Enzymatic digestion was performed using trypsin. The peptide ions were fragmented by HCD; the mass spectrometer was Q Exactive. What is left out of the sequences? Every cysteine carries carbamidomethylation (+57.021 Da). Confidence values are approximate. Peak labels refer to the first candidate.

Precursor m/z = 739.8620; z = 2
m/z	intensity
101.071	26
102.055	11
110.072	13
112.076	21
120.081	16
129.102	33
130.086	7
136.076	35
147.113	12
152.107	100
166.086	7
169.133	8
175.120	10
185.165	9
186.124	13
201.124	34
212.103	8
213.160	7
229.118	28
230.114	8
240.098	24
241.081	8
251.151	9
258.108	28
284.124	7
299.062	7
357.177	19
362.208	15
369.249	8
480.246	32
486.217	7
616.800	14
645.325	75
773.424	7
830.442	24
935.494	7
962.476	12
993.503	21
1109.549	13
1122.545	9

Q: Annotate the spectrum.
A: 166.09 y(1)+; 362.21 y(2)+; 645.33 y(5)+; 773.42 y(6)+; 830.44 y(7)+; 993.50 y(8)+; 1122.55 y(9)+; 229.12 b(2)+; 357.18 b(3)+; 486.22 b(4)+; 616.80 y(10)-H2O++; 201.12 a(2)+; 186.12 internal GK; 230.11 internal EQ-CO; 240.10 internal EQ-H2O; 258.11 internal EQ; 284.12 internal PGE; 480.25 internal PGEK[+68.0262]; 101.07 imm(Q); 102.06 imm(E); 120.08 imm(F); 136.08 imm(Y)

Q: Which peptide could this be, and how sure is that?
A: VEQEYGKPGEK[+68.0262]F, 0.90

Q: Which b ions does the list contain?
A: b2, b3 and b4.

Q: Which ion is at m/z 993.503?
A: m/z 993.503 is identified as y(8)+, representing the last 8 residues (YGKPGEKF), charge 1+.

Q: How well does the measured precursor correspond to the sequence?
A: With a calculated m/z of 739.8617, the error comes to +0.4 ppm.